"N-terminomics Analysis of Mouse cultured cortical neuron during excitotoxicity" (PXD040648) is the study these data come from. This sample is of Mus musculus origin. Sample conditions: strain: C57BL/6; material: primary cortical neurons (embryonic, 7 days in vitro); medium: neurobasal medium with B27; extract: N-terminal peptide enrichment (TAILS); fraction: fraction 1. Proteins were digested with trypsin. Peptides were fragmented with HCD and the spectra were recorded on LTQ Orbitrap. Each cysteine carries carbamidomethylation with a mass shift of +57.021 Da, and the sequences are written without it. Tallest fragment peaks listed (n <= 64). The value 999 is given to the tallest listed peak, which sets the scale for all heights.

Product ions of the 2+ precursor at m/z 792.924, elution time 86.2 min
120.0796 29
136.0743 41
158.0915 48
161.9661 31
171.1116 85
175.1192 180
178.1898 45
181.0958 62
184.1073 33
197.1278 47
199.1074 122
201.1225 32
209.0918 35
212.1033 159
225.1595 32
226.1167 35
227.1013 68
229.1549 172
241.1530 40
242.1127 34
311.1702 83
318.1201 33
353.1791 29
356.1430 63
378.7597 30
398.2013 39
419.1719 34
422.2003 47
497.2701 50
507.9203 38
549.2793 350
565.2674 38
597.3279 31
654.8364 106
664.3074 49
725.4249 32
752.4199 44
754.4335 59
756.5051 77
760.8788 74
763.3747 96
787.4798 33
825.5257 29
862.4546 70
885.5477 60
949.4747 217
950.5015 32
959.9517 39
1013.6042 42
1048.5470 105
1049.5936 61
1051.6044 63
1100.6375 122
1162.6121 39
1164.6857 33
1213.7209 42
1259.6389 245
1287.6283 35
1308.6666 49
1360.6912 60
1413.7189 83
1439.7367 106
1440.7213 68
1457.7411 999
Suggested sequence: [Dimethyl]-VPTPNVSVVDLTCR
Confidence: probable, 90%
Modifications: dimethylation on the N-terminus; Molecular formula: C68H117N19O22S; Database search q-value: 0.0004; Residues the ladder does not order: P4-N5, S7-V8, L11-C13
Identified fragments: y1 (175.1192), y4 (549.2793), y5 (664.3074), y6 (763.3747), y8 (949.4747), y9 (1048.5470), y11 (1259.6389), y12 (1360.6912), y13 (1457.7411), b2 (225.1595), y1-NH3 (158.0915), y2-NH3 (318.1201), y3-NH3 (419.1719), y13-H2O (1439.7367), y13-NH3 (1440.7213), int(PT-CO) (171.1116), int(PT-H2O) (181.0958), int(PN-CO) (184.1073), int(PT) (199.1074), int(PN) (212.1033), int(PNV) (311.1702), int(PNVS) (398.2013), int(PNVSV) (497.2701)